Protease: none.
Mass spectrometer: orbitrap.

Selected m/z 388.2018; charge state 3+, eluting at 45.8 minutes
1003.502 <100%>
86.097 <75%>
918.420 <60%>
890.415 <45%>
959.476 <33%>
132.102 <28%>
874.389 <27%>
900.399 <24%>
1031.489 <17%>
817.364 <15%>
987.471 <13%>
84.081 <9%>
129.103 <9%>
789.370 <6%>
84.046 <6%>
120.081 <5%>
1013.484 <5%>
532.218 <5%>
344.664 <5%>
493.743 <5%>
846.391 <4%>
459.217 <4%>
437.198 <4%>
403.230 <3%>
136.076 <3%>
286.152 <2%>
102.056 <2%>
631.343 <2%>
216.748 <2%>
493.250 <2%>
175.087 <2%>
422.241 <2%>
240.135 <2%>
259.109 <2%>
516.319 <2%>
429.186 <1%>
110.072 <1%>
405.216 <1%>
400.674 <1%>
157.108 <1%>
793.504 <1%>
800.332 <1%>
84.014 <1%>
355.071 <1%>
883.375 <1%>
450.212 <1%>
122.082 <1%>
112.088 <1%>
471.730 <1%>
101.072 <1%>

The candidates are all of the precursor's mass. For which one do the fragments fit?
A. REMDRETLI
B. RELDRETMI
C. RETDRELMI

Answer: A
Matched b and y fragment ions: 7 for A, 3 for B and 3 for C.

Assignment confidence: confident, 99%
Peak identities: [(132.102, "y1"), (286.152, "b2"), (532.218, "b4"), (344.664, "b5^2"), (817.364, "b6"), (918.420, "b7"), (1031.489, "b8"), (800.332, "b6-17"), (400.674, "b6-17^2"), (900.399, "b7-18"), (1013.484, "b8-18"), (789.370, "a6"), (890.415, "a7"), (1003.502, "a8"), (84.046, "E-18 immonium"), (86.097, "L/I immonium"), (102.056, "E immonium"), (112.088, "R-17 immonium")]